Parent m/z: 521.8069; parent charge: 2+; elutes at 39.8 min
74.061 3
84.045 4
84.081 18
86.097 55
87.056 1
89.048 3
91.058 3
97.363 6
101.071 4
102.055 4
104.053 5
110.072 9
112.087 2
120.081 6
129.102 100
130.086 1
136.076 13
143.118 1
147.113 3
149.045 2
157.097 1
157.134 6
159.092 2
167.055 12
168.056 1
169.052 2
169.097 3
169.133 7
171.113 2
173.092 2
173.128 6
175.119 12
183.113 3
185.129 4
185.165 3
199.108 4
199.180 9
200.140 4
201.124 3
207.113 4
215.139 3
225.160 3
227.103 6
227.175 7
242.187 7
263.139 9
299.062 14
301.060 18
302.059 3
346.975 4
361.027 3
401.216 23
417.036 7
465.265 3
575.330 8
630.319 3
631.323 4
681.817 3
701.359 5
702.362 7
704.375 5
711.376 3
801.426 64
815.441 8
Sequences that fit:
#1 LKPEWLTR [almost certain]
Chemical formula: C49H79N13O12
Theoretical neutral mass: 1041.5971 Da
Source protein: Alcohol dehydrogenase GroES domain protein (Pden_1107, A1B121)
Location: 108-115
Taxon: Paracoccus denitrificans
Neutral mass: 1041.599 Da
Order not shown by the fragments: W5-T7
Interpreted peaks:
* 175.119 = y1
* 575.330 = y4
* 704.375 = y5
* 801.426 = y6
* 401.216 = y6^2
* 465.265 = y7^2
* 242.187 = b2
* 225.160 = b2-NH3
* 74.061 = Imm-T
* 84.045 = Imm-E-H2O
* 84.081 = Imm-K-NH3
* 86.097 = Imm-L/I
* 102.055 = Imm-E
* 112.087 = Imm-R-NH3
* 159.092 = Imm-W

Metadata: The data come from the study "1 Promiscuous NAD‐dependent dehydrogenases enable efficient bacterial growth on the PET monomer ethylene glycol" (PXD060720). Species sampled: Paracoccus denitrificans SD1. The sample: material: cells. Protease used: trypsin. Note that the data were acquired on Orbitrap Exploris 480 with HCD fragmentation.